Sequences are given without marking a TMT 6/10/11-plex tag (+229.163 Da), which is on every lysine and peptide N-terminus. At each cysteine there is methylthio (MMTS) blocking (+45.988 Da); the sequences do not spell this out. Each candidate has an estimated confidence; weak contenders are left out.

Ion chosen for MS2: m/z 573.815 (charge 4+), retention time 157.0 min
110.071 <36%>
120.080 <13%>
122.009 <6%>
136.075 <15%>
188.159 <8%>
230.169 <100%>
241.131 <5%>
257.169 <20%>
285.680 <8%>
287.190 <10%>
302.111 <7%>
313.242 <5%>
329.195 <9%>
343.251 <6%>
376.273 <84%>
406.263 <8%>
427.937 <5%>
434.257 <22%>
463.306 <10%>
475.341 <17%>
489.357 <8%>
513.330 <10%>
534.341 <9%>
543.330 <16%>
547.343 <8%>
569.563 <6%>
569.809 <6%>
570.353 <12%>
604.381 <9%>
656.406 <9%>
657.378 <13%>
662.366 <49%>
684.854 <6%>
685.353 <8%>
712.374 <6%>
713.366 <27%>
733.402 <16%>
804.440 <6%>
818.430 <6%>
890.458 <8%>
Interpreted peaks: 110.07 (H immonium), 120.08 (F immonium), 230.17 (cleaved tag), 257.17 (y2^2), 285.68 (y3^2), 287.19 (b1), 329.20 (y4^2), 376.27 (y1), 406.26 (a2), 427.94 (y8^3), 434.26 (b2), 513.33 (y2), 547.34 (b3), 570.35 (y3), 657.38 (y4), 662.37 (b4), 684.85 (b8^2), 685.35 (b8^2+i), 713.37 (b9^2), 733.40 (b5), 818.43 (b11^2), 890.46 (b13^2)
Peptide matches:
1) GFLDACEKGPLSGHK | 0.99
Chemical formula: C93[13C]12H169N22[15N]3O27S2 | Precursor neutral mass: 2291.231 Da | Stretches of unproven order: C6-E7, P10-L11

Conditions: Organisms in this study: Mus musculus and Rattus norvegicus. Enzyme: trypsin. Measurements were performed with Q Exactive HF as the instrument.